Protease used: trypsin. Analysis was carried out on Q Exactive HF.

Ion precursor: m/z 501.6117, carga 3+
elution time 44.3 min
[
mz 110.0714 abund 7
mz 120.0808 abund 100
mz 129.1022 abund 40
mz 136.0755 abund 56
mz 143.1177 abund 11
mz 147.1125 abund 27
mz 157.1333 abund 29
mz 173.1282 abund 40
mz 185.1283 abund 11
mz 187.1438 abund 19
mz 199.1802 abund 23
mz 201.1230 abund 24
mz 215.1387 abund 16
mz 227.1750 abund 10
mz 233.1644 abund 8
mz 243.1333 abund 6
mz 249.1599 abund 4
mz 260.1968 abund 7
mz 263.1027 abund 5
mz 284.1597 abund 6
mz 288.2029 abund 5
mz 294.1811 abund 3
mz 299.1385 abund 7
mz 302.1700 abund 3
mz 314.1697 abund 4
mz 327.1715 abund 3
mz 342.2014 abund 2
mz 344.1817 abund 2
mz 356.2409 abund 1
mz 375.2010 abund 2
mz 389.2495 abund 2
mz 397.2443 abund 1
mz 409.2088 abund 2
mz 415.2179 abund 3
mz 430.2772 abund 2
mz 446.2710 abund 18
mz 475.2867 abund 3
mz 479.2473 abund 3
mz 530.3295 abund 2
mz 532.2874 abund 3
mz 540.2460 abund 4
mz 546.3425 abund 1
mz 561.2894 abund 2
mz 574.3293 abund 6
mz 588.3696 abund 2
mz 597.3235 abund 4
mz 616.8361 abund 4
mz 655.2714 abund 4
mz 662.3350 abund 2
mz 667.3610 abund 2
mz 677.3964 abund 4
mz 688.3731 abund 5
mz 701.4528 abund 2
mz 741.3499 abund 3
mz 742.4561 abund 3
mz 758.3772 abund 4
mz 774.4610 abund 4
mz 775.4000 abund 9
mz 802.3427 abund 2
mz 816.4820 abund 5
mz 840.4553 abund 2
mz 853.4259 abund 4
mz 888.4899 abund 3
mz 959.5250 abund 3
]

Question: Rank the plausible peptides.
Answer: SLTLEAISNQGTIR (99%)

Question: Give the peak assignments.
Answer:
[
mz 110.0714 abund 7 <?>
mz 120.0808 abund 100 <?>
mz 129.1022 abund 40 <?>
mz 136.0755 abund 56 <?>
mz 143.1177 abund 11 <?>
mz 147.1125 abund 27 <?>
mz 157.1333 abund 29 <?>
mz 173.1282 abund 40 <a2>
mz 185.1283 abund 11 <?>
mz 187.1438 abund 19 <?>
mz 199.1802 abund 23 <?>
mz 201.1230 abund 24 <b2>
mz 215.1387 abund 16 <?>
mz 227.1750 abund 10 <?>
mz 233.1644 abund 8 <?>
mz 243.1333 abund 6 <?>
mz 249.1599 abund 4 <?>
mz 260.1968 abund 7 <?>
mz 263.1027 abund 5 <?>
mz 284.1597 abund 6 <b3-18>
mz 288.2029 abund 5 <y2>
mz 294.1811 abund 3 <?>
mz 299.1385 abund 7 <?>
mz 302.1700 abund 3 <b3>
mz 314.1697 abund 4 <internal LEA>
mz 327.1715 abund 3 <?>
mz 342.2014 abund 2 <?>
mz 344.1817 abund 2 <internal TLE>
mz 356.2409 abund 1 <?>
mz 375.2010 abund 2 <?>
mz 389.2495 abund 2 <y3>
mz 397.2443 abund 1 <b4-18>
mz 409.2088 abund 2 <?>
mz 415.2179 abund 3 <internal TLEA>
mz 430.2772 abund 2 <?>
mz 446.2710 abund 18 <y4>
mz 475.2867 abund 3 <?>
mz 479.2473 abund 3 <?>
mz 530.3295 abund 2 <?>
mz 532.2874 abund 3 <?>
mz 540.2460 abund 4 <?>
mz 546.3425 abund 1 <?>
mz 561.2894 abund 2 <?>
mz 574.3293 abund 6 <y5>
mz 588.3696 abund 2 <?>
mz 597.3235 abund 4 <b6-18>
mz 616.8361 abund 4 <?>
mz 655.2714 abund 4 <?>
mz 662.3350 abund 2 <?>
mz 667.3610 abund 2 <?>
mz 677.3964 abund 4 <?>
mz 688.3731 abund 5 <y6>
mz 701.4528 abund 2 <?>
mz 741.3499 abund 3 <?>
mz 742.4561 abund 3 <?>
mz 758.3772 abund 4 <y7-17>
mz 774.4610 abund 4 <?>
mz 775.4000 abund 9 <y7>
mz 802.3427 abund 2 <?>
mz 816.4820 abund 5 <?>
mz 840.4553 abund 2 <?>
mz 853.4259 abund 4 <?>
mz 888.4899 abund 3 <y8>
mz 959.5250 abund 3 <y9>
]

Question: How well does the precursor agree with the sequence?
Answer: The theoretical value, m/z 501.6106, yields a relative error of +2.2 ppm.